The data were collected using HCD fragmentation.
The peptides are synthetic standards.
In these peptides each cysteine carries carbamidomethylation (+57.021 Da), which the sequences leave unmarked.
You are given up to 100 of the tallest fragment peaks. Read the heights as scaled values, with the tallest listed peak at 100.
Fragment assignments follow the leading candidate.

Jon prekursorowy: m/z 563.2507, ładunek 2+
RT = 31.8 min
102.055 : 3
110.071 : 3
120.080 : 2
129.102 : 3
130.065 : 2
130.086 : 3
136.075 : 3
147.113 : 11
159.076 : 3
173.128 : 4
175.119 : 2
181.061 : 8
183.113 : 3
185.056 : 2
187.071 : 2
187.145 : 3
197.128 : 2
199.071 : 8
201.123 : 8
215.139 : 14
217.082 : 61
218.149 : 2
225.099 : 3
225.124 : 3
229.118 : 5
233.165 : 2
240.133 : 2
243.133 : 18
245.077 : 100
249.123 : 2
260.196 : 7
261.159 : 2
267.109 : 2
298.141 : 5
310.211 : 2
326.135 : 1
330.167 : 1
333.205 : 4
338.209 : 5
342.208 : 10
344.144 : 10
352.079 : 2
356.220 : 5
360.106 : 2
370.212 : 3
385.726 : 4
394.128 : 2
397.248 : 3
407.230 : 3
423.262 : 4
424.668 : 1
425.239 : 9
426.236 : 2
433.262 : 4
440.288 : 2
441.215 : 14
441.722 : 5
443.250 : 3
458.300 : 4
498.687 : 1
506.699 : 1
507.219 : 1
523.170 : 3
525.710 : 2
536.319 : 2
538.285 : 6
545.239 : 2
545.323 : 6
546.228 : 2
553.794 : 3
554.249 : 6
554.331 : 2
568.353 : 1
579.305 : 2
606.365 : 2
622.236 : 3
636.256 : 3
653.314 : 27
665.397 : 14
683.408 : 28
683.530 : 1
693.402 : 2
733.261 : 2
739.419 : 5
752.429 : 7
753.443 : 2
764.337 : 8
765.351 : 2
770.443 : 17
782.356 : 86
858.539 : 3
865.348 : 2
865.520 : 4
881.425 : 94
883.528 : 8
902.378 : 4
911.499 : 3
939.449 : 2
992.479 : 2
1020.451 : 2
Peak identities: y1 (147.113); y2 (260.196); y3 (423.262); y4 (538.285); y5 (653.314); y6 (782.356); y7 (881.425); y7^2+ (441.215); b2 (245.077); b3 (344.144); y1-H2O (129.102); y1-NH3 (130.086); b3-H2O (326.135); a2 (217.082); parent-H2O^2+ (554.249); int(EV-CO) (201.123); int(EV) (229.118); int(EDD) (360.106); int(EDDY) (523.170); E immonium (102.055); Y immonium (136.075)
Putative peptide: DEVEDDYIK (99%)
Backbone bonds with an ion: 7 of 8